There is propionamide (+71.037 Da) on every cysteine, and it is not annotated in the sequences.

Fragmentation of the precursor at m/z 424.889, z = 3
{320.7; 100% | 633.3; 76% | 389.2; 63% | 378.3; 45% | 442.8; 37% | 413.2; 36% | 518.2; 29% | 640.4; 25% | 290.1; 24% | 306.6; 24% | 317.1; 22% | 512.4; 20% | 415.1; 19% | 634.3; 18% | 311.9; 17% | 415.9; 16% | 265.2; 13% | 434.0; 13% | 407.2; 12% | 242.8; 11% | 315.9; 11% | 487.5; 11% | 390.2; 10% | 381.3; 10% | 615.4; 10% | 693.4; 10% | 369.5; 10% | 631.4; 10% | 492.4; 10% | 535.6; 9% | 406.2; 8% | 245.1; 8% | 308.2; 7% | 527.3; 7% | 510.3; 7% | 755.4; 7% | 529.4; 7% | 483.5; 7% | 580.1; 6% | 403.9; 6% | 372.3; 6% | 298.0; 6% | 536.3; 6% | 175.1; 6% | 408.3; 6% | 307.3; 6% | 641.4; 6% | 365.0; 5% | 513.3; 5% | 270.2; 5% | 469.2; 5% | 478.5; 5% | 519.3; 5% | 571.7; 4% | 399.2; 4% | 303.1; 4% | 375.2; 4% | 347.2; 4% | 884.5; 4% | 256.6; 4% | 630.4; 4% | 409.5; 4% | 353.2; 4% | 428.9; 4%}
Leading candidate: IRELQDEVDR
Estimated probability: 0.99
Modified residues: none | Theoretical neutral mass: 1271.6470 Da | Explained intensity: 61% | Cleavages seen: 8 of 9 | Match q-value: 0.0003
Peak identities:
| m/z | ion |
|---|---|
| 175.1 | y(1) |
| 256.6 | b(4) 2+ |
| 270.2 | b(2) |
| 290.1 | y(2) |
| 311.9 | b(5)-H2O 2+ |
| 317.1 | y(5) 2+ |
| 320.7 | b(5) 2+ |
| 378.3 | b(6) 2+ |
| 381.3 | y(6) 2+ or b(3)-H2O |
| 389.2 | y(3) |
| 390.2 | y(3) 13C |
| 399.2 | b(3) |
| 442.8 | b(7) 2+ |
| 492.4 | b(8) 2+ |
| 512.4 | b(4) |
| 513.3 | b(4) 13C |
| 518.2 | y(4) |
| 519.3 | y(4) 13C |
| 633.3 | y(5) |
| 634.3 | y(5) 13C |
| 640.4 | b(5) |
| 641.4 | b(5) 13C |
| 755.4 | b(6) |
| 884.5 | b(7) |

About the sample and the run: Conditions of this sample: run type: fraction series; organism: Methanosaeta and Candidatus Velamenicoccus archaeovorus (enrichment culture); material: cells; medium: methanogenic medium with limonene as carbon source; extract: 10 000 S pellet (10kS cells); fraction: gel slice 10. Enzymatic digestion was performed using trypsin. MS instrument: LTQ Orbitrap Velos | fragmentation: CID. Fragments were measured at unit resolution, so match them within 0.5 m/z.